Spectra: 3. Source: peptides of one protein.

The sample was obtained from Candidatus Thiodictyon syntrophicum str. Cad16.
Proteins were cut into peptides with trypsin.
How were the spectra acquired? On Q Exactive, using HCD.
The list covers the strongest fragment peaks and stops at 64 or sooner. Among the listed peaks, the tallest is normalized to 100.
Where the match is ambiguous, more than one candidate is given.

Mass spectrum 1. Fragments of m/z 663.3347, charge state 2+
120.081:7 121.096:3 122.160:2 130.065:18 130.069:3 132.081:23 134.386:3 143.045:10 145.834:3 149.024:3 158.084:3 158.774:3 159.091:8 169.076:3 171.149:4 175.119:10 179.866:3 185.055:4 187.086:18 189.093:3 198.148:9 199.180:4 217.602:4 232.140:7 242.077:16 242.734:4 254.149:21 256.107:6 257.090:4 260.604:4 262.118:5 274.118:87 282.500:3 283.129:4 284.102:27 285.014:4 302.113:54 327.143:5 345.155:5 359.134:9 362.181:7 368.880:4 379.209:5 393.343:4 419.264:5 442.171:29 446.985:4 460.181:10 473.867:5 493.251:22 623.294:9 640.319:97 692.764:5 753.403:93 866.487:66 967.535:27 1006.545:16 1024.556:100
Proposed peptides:
1. DWGTLIFNFGR - 0.99
Annotated peaks:
Imm-F 120.08
Imm-W 159.09
y1 175.12
y2 232.14
internal-FN 262.12
a2 274.12
b2-H2O 284.10
b2 302.11
internal-WGT-H2O 327.14
internal-WGT 345.16
b3 359.13
y3-NH3 362.18
y3 379.21
b4-H2O 442.17
b4 460.18
y4 493.25
y5-NH3 623.29
y5 640.32
y6 753.40
y7 866.49
y8 967.54
y9-H2O 1006.55
y9 1024.56

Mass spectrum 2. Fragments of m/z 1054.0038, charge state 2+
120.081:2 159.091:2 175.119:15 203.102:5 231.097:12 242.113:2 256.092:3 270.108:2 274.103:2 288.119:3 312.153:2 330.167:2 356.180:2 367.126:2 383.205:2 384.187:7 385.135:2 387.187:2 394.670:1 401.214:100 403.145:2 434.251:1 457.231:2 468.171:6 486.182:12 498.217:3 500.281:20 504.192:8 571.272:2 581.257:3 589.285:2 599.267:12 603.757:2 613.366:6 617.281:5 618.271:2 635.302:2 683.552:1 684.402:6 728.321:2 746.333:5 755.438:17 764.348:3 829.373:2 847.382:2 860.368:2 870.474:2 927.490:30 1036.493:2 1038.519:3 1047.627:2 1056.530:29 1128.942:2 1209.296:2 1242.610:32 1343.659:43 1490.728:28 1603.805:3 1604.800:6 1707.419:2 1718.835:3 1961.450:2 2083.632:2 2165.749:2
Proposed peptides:
1. TEGTDLFTWEGDAALVPER - 0.99
Annotated peaks:
Imm-F 120.08
Imm-W 159.09
y1 175.12
a2 203.10
b2 231.10
internal-GTD-H2O 256.09
b3-H2O 270.11
internal-GTD 274.10
b3 288.12
internal-TDL-H2O 312.15
internal-TDL 330.17
y3-H2O 383.21
y3-NH3 384.19
internal-GTDL 387.19
y3 401.21
internal-EGTD 403.15
b5-H2O 486.18
y4 500.28
b5 504.19
a6 589.29
b6-H2O 599.27
y5 613.37
b6 617.28
y6 684.40
b7-H2O 746.33
y7 755.44
b7 764.35
b8-H2O 847.38
y8 870.47
y9 927.49
y10-H2O 1038.52
y10 1056.53
y11 1242.61
y12 1343.66
y13 1490.73
y14 1603.81
y14 iso1 1604.80
y15 1718.84

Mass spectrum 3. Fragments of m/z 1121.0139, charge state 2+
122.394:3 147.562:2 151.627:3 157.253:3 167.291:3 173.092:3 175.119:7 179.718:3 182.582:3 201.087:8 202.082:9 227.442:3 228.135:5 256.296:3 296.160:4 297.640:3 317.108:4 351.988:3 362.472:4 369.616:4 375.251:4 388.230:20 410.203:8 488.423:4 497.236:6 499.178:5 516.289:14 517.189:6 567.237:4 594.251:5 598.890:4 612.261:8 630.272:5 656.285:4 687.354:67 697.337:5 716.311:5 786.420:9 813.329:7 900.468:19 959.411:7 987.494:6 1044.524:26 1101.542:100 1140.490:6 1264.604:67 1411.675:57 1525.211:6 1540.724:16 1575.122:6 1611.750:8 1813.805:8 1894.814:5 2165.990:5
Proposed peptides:
1. EALNSDAEFYGGSNVGNQGGVR - 0.99
Annotated peaks:
a2 173.09
y1 175.12
b2 201.09
internal-NS 202.08
internal-LN 228.14
b3-H2O 296.16
internal-NSD 317.11
y4 388.23
b4-H2O 410.20
b5-H2O 497.24
y5 516.29
b6-H2O 612.26
b6 630.27
y7 687.35
y14-H2O(2+) 697.34
y8 786.42
b8-NH3 813.33
y9 900.47
b9-H2O 959.41
y10 987.49
y11 1044.52
y12 1101.54
b10 1140.49
y13 1264.60
y14 1411.68
y15 1540.72
y16 1611.75
y18 1813.81

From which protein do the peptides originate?
1,4-alpha-glucan branching enzyme GlgB (glgB, A0A2K8U232).

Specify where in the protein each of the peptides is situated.
TEGTDLFTWEGDAALVPER (63-81), DWGTLIFNFGR (373-383), EALNSDAEFYGGSNVGNQGGVR (680-701).

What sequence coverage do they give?
Coverage by residue: 52 of 774 (7%).